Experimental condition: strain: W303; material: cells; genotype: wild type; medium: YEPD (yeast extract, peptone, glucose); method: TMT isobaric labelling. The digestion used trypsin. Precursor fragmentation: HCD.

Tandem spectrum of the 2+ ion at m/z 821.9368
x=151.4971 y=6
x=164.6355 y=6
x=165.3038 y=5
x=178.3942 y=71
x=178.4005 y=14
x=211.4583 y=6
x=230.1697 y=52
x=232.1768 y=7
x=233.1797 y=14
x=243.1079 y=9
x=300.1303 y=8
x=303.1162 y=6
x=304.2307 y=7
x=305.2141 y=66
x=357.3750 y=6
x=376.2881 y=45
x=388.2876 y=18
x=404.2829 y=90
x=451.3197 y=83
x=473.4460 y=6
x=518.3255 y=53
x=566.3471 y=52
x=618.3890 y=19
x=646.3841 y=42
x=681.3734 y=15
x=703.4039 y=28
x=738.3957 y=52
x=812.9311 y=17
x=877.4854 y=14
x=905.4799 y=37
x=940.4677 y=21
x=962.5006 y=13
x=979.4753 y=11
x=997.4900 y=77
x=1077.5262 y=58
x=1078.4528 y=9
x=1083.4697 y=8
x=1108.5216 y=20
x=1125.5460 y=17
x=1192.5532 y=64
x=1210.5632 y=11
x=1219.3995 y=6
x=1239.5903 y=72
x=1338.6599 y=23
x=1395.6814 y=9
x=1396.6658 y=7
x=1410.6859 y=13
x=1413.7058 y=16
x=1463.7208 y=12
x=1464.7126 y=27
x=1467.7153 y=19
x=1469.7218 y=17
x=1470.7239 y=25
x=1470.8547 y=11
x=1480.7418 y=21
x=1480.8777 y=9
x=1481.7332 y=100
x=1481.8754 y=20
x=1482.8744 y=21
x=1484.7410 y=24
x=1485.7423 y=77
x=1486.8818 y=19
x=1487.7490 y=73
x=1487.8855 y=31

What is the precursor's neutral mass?
With 1.00728 as the proton mass, (m/z − 1.00728) × 2 = 1641.859 Da.

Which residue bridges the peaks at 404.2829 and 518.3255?
The interval measures 114.0426 and matches asparagine (N), residue mass 114.0429.

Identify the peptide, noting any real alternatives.
(+304.21)-VNQGW(+15.99)GDDK(+304.21)
ID confidence: 0.90

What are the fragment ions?
243.1079,internal NQ
300.1303,internal NQG
305.2141,cleaved tag
376.2881,a1
404.2829,b1
451.3197,y1
518.3255,b2
566.3471,y2
618.3890,a3
646.3841,b3
681.3734,y3
703.4039,b4
738.3957,y4
812.9311,precursor-H2O^2
877.4854,a5
905.4799,b5
940.4677,y5
962.5006,b6
979.4753,y6-H2O
997.4900,y6
1077.5262,b7
1108.5216,y7-NH3
1125.5460,y7
1192.5532,b8
1239.5903,y8